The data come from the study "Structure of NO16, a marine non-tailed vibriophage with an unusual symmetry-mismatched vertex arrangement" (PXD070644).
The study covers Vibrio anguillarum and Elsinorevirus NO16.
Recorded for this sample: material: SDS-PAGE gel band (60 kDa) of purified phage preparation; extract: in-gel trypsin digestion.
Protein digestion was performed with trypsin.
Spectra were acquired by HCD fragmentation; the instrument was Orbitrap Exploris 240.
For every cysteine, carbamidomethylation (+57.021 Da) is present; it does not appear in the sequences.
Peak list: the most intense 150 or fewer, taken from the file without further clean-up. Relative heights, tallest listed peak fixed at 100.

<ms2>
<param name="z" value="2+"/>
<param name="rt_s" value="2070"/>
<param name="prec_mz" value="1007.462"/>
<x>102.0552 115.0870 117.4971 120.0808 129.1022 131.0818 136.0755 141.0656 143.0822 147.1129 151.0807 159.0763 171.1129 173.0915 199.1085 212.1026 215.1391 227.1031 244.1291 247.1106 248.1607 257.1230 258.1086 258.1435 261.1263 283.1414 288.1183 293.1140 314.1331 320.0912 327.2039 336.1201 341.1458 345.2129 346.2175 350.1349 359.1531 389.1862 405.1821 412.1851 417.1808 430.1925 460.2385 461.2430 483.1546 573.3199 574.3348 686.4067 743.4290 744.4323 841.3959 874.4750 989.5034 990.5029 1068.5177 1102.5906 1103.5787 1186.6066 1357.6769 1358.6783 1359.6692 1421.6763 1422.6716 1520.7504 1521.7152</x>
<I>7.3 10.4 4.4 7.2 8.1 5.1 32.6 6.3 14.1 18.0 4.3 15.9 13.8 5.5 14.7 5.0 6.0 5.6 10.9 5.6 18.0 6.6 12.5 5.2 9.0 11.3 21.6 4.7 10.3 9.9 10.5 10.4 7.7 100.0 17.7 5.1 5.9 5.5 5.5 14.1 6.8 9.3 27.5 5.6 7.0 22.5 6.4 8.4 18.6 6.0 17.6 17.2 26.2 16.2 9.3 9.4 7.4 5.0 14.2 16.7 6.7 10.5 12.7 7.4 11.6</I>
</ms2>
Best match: AATGEYGDM(ox)IDMGILDPTK (confidence 99%)
Chemical formula: C85H136N20O32S2 | Monoisotopic mass: 2012.9071 Da | Explained intensity: 77% | From protein: Chaperonin GroEL (groL, A0ABD4KMS5) | Taxon: Vibrio anguillarum | Cleavage: one end was not made by the enzyme
Identified fragments:
102.06 imm E
115.09 a2
129.10 y1-H2O
131.08 internal-TG-CO
136.08 imm Y
141.07 internal-TG-H2O
143.08 b2
147.11 y1
159.08 internal-TG
171.11 internal-GI
173.09 internal-AT
199.11 internal-PT
244.13 b3
248.16 y2
261.13 internal-M(ox)I
283.14 b4-H2O
288.12 internal-TGE
293.11 internal-EY
314.13 internal-DPT
320.09 internal-GDM(ox)
327.20 y3-H2O
336.12 internal-YGD
345.21 y3
346.22 y3 13C
350.13 internal-GEY
359.15 internal-ATGE
412.19 b5-H2O
417.18 internal-IDMG
430.19 b5
460.24 y4
461.24 y4 13C
483.15 internal-YGDM(ox)
573.32 y5
686.41 y6
743.43 y7
744.43 y7 13C
874.48 y8
989.50 y9
990.50 y9 13C
1102.59 y10
1421.68 y13
1422.67 y13 13C